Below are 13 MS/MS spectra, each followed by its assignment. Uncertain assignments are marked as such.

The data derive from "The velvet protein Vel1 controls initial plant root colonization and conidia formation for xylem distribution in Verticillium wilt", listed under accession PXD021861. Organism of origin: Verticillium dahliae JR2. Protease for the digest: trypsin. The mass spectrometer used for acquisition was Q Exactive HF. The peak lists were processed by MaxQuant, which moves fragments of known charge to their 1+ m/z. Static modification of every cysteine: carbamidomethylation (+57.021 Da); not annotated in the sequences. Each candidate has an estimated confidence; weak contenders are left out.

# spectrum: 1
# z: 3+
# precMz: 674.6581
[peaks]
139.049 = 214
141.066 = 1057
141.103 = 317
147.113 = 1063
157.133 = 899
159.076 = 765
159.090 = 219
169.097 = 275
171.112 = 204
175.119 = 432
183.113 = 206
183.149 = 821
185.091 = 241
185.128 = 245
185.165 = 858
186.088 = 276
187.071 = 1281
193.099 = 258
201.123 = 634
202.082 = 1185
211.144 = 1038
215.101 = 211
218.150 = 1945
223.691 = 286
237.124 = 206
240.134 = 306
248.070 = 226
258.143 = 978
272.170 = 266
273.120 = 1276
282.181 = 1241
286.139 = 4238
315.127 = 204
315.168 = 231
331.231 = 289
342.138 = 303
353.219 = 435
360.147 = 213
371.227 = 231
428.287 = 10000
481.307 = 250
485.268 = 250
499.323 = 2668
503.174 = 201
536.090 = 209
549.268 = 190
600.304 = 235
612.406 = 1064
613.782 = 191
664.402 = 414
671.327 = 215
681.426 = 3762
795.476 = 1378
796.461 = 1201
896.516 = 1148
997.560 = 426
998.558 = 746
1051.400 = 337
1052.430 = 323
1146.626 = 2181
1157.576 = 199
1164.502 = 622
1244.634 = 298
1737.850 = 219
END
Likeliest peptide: no reliable match

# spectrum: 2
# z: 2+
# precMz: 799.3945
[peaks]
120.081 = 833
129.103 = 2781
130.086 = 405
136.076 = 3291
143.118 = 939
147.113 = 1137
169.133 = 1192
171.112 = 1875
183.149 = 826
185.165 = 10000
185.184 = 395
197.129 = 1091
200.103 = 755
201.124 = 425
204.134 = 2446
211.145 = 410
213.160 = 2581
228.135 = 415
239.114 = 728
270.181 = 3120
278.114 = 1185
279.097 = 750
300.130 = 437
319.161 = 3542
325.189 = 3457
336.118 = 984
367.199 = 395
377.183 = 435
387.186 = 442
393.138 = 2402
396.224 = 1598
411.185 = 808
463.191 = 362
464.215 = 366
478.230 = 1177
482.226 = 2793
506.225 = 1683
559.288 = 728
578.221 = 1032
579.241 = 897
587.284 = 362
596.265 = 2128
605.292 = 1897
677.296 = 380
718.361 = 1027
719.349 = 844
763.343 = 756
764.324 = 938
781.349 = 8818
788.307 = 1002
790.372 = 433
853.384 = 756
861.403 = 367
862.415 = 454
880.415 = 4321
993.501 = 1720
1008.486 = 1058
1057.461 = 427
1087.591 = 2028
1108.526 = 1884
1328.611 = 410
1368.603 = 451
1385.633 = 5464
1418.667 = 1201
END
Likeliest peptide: no confident match

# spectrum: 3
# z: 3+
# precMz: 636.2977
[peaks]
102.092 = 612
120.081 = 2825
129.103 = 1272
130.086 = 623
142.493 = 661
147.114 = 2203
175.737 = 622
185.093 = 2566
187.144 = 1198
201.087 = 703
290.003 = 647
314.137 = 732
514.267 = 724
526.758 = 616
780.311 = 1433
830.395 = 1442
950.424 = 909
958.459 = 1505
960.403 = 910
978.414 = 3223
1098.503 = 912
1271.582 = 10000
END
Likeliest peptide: no peptide assigned

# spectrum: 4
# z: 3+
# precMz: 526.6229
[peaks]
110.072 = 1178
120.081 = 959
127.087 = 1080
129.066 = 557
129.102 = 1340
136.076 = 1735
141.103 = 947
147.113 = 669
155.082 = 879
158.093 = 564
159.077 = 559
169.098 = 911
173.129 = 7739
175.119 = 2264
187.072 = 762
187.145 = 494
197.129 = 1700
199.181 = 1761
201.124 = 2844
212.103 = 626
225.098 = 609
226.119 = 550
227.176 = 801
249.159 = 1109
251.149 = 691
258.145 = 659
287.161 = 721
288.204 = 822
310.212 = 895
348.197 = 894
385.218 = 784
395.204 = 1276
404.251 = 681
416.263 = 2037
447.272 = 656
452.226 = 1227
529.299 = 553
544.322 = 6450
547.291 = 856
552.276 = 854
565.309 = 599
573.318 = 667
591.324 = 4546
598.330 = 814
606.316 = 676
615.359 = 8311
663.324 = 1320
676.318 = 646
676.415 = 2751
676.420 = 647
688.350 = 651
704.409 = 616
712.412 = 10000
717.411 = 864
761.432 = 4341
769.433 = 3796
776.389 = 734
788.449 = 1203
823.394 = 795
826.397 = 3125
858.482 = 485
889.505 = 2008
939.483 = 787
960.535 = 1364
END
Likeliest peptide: no confident match

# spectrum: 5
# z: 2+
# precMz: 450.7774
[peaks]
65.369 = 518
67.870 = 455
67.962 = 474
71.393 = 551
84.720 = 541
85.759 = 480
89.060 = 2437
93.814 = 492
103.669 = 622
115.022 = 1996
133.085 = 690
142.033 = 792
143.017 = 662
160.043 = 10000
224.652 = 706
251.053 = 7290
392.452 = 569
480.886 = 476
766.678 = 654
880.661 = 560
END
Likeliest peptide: unknown

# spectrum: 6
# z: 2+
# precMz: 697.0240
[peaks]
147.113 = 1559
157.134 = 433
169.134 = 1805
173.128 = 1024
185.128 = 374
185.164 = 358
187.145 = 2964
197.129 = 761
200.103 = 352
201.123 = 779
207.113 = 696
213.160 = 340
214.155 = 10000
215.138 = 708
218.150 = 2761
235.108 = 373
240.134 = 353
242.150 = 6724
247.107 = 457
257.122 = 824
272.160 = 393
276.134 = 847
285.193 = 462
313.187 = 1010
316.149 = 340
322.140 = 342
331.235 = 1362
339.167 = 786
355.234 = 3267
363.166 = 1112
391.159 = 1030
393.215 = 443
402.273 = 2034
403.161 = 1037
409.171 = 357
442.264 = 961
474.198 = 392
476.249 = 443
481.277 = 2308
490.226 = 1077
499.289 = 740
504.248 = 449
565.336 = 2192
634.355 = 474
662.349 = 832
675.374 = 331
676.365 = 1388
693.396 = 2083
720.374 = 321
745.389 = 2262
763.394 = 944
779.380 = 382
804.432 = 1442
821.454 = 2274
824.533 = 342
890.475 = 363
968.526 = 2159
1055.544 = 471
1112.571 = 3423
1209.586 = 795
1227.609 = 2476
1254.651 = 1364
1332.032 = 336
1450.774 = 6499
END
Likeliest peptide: not identified

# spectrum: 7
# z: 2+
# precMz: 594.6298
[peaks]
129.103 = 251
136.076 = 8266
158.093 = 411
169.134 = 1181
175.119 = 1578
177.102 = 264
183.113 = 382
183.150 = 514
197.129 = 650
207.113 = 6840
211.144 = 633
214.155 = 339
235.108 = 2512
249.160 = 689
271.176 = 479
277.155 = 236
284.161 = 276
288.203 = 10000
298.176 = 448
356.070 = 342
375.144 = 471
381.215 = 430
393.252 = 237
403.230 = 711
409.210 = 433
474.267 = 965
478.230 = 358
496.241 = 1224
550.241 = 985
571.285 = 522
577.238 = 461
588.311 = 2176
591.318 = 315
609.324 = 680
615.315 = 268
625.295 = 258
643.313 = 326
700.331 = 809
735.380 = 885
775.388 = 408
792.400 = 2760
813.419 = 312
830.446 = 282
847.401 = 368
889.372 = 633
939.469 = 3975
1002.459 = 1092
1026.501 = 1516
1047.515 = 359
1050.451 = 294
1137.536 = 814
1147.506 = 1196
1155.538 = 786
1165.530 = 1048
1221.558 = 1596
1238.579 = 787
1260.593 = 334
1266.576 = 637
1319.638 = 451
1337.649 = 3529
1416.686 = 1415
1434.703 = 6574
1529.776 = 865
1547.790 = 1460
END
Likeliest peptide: not identified

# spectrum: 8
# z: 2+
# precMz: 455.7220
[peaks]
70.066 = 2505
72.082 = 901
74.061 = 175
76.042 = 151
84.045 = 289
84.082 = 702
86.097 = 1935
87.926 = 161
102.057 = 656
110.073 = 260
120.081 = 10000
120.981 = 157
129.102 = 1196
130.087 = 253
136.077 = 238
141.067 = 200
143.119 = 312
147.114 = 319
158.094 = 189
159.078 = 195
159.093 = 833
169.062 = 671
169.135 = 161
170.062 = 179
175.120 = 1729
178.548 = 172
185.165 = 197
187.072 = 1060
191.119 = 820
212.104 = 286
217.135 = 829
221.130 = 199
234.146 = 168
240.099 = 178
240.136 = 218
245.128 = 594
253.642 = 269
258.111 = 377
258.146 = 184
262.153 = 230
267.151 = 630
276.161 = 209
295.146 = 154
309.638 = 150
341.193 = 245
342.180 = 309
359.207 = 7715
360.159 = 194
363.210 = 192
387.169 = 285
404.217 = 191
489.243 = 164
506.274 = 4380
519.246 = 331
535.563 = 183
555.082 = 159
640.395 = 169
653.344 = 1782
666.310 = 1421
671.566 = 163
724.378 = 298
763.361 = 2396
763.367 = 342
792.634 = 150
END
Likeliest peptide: EGAFFPSR
P(correct): 90%
Ion assignments: immonium P at 70.066, immonium E-H2O at 84.045, a1 at 102.057, immonium F at 120.081, y1-NH3 at 158.094, a2 at 159.078, b2-H2O at 169.062, y1 at 175.120, b2 at 187.072, b3-H2O at 240.099, y2-NH3 at 245.128, y4++ at 253.642, b3 at 258.111, y2 at 262.153, int(FF-CO) at 267.151, int(FF) at 295.146, y3-H2O at 341.193, y3-NH3 at 342.180, y3 at 359.207, b4-H2O at 387.169, y4-NH3 at 489.243, y4 at 506.274, y5 at 653.344, y6 at 724.378

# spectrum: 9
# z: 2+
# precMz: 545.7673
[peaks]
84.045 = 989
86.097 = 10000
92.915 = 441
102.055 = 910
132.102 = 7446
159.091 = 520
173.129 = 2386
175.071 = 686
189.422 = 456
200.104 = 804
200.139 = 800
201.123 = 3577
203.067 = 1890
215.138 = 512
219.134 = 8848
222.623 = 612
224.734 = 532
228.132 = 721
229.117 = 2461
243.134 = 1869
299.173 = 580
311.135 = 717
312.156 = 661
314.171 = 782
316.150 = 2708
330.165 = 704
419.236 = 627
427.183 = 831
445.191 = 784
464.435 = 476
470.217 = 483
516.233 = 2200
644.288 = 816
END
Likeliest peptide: none found

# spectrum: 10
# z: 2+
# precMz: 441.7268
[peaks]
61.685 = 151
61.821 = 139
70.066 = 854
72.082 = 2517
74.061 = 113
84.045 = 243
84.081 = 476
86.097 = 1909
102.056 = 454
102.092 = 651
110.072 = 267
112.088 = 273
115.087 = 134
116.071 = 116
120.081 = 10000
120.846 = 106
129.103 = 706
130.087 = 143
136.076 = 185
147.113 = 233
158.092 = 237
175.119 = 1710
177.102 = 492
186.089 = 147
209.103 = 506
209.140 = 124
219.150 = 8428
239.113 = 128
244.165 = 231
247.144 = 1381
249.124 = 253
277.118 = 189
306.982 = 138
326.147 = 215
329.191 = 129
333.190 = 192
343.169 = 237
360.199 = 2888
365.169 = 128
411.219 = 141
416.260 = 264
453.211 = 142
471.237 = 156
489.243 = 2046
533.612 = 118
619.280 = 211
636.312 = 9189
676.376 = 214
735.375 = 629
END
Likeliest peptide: FVFEGQR
P(correct): 90%
Ion assignments: immonium V at 72.082, immonium E-H2O at 84.045, immonium E at 102.056, immonium R-NH3 at 112.088, immonium F at 120.081, y1-NH3 at 158.092, y1 at 175.119, int(GQ) at 186.089, a2 at 219.150, b2 at 247.144, int(FE-CO) at 249.124, int(FE) at 277.118, y3-NH3 at 343.169, y3 at 360.199, y4-H2O at 471.237, y4 at 489.243, y5-NH3 at 619.280, y5 at 636.312, y6 at 735.375

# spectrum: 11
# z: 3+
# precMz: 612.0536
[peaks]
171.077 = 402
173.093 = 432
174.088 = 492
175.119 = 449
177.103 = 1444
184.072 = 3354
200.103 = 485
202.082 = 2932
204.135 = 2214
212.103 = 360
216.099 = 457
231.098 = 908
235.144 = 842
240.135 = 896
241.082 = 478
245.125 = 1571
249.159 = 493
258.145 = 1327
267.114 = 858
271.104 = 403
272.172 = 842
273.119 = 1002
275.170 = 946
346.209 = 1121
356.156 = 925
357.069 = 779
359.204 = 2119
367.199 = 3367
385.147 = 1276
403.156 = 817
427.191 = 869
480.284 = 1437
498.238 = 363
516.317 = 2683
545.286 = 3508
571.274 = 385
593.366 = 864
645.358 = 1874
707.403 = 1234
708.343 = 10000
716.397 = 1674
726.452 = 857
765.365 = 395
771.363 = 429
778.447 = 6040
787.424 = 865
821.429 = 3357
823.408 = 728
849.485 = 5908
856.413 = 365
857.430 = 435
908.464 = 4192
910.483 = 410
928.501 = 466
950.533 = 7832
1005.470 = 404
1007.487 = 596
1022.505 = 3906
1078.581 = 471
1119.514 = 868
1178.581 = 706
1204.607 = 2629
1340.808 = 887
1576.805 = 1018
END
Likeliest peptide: no confident match

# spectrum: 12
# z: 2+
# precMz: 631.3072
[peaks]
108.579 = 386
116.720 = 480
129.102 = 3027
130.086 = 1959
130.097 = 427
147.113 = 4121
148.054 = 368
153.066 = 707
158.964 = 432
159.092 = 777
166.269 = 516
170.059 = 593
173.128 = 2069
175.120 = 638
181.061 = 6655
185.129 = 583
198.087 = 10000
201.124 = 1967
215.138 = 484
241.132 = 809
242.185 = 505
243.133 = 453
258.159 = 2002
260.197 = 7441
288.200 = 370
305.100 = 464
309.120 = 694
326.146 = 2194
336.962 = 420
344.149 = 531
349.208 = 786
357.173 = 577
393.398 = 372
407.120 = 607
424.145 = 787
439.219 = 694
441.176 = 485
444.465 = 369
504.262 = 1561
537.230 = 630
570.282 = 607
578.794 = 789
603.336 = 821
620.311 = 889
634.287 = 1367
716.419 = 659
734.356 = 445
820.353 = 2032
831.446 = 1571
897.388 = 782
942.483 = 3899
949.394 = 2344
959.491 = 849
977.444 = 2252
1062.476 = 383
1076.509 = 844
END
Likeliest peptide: no reliable match

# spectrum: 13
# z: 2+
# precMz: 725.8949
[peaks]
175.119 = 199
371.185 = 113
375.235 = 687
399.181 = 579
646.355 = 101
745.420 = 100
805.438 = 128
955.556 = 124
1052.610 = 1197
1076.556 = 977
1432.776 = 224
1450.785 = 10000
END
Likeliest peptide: unidentified